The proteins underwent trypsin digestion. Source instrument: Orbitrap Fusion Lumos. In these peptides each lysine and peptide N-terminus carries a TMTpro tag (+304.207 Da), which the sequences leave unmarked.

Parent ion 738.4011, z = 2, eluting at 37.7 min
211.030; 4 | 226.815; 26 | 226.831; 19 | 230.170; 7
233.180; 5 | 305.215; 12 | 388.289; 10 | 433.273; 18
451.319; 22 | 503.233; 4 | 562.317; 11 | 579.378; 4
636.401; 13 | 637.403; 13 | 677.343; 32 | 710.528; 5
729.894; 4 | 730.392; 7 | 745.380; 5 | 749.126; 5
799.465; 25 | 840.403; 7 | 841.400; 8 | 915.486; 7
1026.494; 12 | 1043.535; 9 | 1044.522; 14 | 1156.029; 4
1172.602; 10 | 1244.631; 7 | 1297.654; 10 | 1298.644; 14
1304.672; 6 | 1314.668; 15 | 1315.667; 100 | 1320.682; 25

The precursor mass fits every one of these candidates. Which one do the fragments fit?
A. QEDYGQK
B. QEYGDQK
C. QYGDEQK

The answer is A.

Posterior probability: 99%
Marked peaks: y1 at 451.319 | y2 at 579.378 | y3 at 636.401 | y4 at 799.465 | y6 at 1043.535 | b1 at 433.273 | b2 at 562.317 | b3 at 677.343 | b4 at 840.403 | parent-NH3 2+ at 729.894 | whole tag at 305.215